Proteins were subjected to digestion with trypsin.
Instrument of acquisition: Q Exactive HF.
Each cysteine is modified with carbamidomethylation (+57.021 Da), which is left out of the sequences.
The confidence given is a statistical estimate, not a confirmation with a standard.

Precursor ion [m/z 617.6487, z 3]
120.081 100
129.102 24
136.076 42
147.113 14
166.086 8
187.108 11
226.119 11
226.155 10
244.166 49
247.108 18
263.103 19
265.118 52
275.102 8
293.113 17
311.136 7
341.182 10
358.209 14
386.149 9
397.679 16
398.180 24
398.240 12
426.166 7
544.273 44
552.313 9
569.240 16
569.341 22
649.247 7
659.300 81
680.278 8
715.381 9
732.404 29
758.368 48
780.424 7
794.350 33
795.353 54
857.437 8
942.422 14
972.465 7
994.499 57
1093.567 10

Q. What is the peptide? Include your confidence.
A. {"KLQQAYFDVVN[Deamidated]GENPK": "99%"}

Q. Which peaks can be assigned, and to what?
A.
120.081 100 imm(F)
129.102 24 y1-H2O
136.076 42 imm(Y)
147.113 14 y1
166.086 8 n/a
187.108 11 n/a
226.119 11 n/a
226.155 10 y2-H2O
244.166 49 y2
247.108 18 n/a
263.103 19 int. FD
265.118 52 n/a
275.102 8 n/a
293.113 17 n/a
311.136 7 n/a
341.182 10 y3-NH3
358.209 14 y3
386.149 9 n/a
397.679 16 n/a
398.180 24 n/a
398.240 12 n/a
426.166 7 int. YFD
544.273 44 y5
552.313 9 b5-NH3
569.240 16 n/a
569.341 22 b5
649.247 7 n/a
659.300 81 y6
680.278 8 n/a
715.381 9 b6-NH3
732.404 29 b6
758.368 48 y7
780.424 7 n/a
794.350 33 n/a
795.353 54 n/a
857.437 8 y8
942.422 14 n/a
972.465 7 y9
994.499 57 b8
1093.567 10 b9

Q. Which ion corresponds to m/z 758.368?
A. Peak at m/z 758.368, assigned y7: the last 7 residues (VNGENPK), charge 1+.

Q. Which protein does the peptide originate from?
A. Branched-chain-amino-acid aminotransferase (ilvE, A0AAI8MN19), residues 283 to 298.

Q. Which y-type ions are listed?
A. y1, y2, y3, y5, y6, y7, y8 and y9.